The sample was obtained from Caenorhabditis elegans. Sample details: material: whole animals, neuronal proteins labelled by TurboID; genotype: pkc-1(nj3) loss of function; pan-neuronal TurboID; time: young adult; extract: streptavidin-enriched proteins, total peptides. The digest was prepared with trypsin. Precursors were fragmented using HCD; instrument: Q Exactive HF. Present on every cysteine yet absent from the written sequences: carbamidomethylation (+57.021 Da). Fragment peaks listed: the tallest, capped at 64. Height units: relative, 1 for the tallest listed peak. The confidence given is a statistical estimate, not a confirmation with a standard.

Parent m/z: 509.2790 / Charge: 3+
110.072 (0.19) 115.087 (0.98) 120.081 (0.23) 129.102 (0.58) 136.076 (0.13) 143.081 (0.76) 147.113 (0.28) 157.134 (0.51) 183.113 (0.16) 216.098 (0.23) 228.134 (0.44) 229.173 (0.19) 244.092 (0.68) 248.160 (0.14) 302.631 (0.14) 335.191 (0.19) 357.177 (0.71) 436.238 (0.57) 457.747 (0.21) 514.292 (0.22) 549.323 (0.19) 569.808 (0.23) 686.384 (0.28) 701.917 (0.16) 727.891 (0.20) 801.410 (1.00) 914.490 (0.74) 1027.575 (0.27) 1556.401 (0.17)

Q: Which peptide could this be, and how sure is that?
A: AALNELIDHITSTK (prob. 0.99)

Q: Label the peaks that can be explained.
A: y1 +K (147.113) | y2 +T (248.160) | y3 +S (335.191) | y4 +T (436.238) | y5 +I (549.323) | y6 +H (686.384) | y7 +D (801.410) | y8 +I (914.490) | y8^2 (457.747) | y9 +L (1027.575) | y9^2 (514.292) | y13^2 (727.891) | b2 +AA (143.081) | y1-H2O (129.102) | y10-H2O^2 (569.808) | a2 (115.087) | internal NE-CO (216.098) | internal LN (228.134) | internal NE (244.092) | internal LNE (357.177) | immonium H (110.072)

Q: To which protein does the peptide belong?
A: Serine/threonine-protein phosphatase 2A regulatory subunit pptr-1 (pptr-1, O18178), residues 116 to 129.

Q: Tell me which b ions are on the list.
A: b2.